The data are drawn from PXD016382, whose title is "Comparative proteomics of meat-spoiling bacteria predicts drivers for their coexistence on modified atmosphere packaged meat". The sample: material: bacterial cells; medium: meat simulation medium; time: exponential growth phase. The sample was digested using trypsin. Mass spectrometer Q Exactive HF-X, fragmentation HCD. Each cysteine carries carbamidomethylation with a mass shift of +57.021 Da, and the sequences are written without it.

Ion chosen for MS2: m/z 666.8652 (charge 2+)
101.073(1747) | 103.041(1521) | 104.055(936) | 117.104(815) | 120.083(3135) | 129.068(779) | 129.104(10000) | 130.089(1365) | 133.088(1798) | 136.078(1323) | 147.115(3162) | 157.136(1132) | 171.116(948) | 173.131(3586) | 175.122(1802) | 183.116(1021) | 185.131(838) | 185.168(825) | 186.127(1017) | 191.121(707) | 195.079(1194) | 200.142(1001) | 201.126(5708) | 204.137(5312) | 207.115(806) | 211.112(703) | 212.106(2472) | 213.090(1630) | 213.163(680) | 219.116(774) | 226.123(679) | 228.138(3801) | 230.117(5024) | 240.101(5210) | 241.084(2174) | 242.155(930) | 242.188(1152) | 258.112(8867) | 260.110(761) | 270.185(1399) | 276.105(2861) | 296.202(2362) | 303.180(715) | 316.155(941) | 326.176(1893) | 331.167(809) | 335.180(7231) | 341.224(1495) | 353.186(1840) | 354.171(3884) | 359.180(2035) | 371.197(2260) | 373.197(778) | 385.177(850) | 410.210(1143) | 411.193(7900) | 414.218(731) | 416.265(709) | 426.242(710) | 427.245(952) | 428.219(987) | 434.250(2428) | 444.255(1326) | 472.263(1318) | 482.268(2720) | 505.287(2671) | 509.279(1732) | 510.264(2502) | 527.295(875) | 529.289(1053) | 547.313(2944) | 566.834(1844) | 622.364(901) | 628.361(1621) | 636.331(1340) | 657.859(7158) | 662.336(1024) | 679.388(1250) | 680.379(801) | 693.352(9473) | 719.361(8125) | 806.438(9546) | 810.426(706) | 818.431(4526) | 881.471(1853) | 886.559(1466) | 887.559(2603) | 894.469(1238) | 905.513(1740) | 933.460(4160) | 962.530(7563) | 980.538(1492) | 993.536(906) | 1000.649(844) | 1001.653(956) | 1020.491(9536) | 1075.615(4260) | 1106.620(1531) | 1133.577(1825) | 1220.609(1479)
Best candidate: QEIGVIGMAVMGK (0.99)
Modifications: none | Molecular formula: C57H101N15O17S2 | Theoretical neutral mass: 1331.6941 Da | Error: +16.3 ppm | Intensity explained: 56% | Bond coverage: 11 of 12
Labelled peaks: a1 = 101.073 | Imm-M = 104.055 | y1-H2O = 129.104 | y1-NH3 = 130.089 | y1 = 147.115 | IG internal = 171.116 | VI-CO internal = 185.168 | y2-H2O = 186.127 | y2 = 204.137 | VI internal = 213.163 | a2 = 230.117 | b2-H2O = 240.101 | b2-NH3 = 241.084 | b2 = 258.112 | GMA internal = 260.110 | IGV internal = 270.185 | y3 = 335.180 | b3-H2O = 353.186 | b3-NH3 = 354.171 | GMAV internal = 359.180 | b3 = 371.197 | IGMA internal = 373.197 | b4-H2O = 410.210 | b4-NH3 = 411.193 | b4 = 428.219 | y4 = 434.250 | y5 = 505.287 | b5-H2O = 509.279 | b5-NH3 = 510.264 | b5 = 527.295 | b6-H2O = 622.364 | y6 = 636.331 | parent-H2O²⁺ = 657.859 | b7-H2O = 679.388 | y7 = 693.352 | y8 = 806.438 | b8-H2O = 810.426 | b9-H2O = 881.471 | y9 = 905.513 | y10 = 962.530 | b10-H2O = 980.538 | y11 = 1075.615
Another precursor seems to contribute: LSISDVGDMIQR, 2+, precursor 667.36. Ions: y1 = 175.122 | b2 = 201.126 | y2 = 303.180 | y3 = 416.265 | y4 = 547.313 | y5 = 662.336 | y6 = 719.361 | y7 = 818.431 | y8 = 933.460 | y9 = 1020.491 | y10 = 1133.577 | y11 = 1220.609